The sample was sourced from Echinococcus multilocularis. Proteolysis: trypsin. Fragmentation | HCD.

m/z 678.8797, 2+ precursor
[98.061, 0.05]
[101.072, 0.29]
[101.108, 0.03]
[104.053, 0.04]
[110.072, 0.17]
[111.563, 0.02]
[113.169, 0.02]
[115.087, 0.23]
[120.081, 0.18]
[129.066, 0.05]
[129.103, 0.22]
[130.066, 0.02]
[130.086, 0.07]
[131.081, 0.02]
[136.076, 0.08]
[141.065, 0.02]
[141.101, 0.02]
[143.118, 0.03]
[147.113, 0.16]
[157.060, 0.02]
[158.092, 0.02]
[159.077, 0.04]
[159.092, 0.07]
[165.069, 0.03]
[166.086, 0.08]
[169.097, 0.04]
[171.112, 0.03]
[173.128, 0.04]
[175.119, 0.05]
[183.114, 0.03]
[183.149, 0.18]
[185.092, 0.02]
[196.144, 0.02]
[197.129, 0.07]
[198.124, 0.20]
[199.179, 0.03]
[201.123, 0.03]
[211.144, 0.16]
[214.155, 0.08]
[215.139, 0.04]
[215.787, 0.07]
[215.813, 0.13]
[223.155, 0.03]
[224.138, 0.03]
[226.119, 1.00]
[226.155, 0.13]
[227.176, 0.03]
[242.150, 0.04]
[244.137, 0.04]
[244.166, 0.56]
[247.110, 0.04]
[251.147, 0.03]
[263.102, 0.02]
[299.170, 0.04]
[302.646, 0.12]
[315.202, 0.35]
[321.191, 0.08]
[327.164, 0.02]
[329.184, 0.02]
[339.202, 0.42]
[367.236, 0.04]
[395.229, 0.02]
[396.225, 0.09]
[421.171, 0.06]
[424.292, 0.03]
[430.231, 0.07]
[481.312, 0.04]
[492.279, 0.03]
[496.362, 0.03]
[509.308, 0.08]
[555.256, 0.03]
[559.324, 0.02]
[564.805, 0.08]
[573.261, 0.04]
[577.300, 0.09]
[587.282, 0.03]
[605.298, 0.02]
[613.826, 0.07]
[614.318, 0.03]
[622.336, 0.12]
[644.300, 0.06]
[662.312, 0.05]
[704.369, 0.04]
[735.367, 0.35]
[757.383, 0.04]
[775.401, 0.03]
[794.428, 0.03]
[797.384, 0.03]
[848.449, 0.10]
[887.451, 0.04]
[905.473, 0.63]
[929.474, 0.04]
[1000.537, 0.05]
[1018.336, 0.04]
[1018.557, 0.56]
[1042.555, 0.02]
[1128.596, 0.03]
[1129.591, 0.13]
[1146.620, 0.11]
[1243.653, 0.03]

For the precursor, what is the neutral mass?
Multiplying (m/z − 1.00728) by 2 gives a neutral mass of 1355.745 Da.

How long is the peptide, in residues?
13 amino acid residues.

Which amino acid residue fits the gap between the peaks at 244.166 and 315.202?
gap=71.036; residue=alanine (A); residue mass=71.037

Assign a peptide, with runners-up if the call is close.
IPQLGLGTFDAPK (confidence 99%)

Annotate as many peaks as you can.
y1 at 147.113, y2 at 244.166, y3 at 315.202, y4 at 430.231, y5 at 577.300, y7 at 735.367, y8 at 848.449, y9 at 905.473, y10 at 1018.557, y11 at 1146.620, y12 at 1243.653, y12(2+) at 622.336, b2 at 211.144, b3 at 339.202, b5 at 509.308, b10 at 1042.555, y1-H2O at 129.103, y1-NH3 at 130.086, y2-H2O at 226.155, y9-H2O at 887.451, y10-H2O at 1000.537, y11-H2O at 1128.596, y11-NH3 at 1129.591, y11-H2O(2+) at 564.805, y12-NH3(2+) at 613.826, b3-H2O at 321.191, b5-NH3 at 492.279, a2 at 183.149, a5 at 481.312, internal-GT-CO at 131.081, internal-GT-H2O at 141.065, internal-AP-CO at 141.101, internal-LG-CO at 143.118, internal-GT at 159.077, internal-AP at 169.097, internal-LG at 171.112, internal-PQ-CO at 198.124, internal-QL-CO at 214.155, internal-PQ at 226.119, internal-QL at 242.150, internal-FD at 263.102, internal-QLG at 299.170, internal-GLGT at 329.184, internal-PQLG at 396.225, internal-GTFD at 421.171, imm Q at 101.072, imm K at 101.108, imm F at 120.081

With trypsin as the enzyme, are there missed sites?
No site was missed.

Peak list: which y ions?
y1, y2, y3, y4, y5, y7, y8, y9, y10, y11 and y12.

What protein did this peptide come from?
Aldo keto reductase (EmuJ_000156200, A0A087W016), residues 15 to 27.

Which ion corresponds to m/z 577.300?
m/z 577.300 is labelled y5, which refers to the last 5 residues (FDAPK), charge 1+.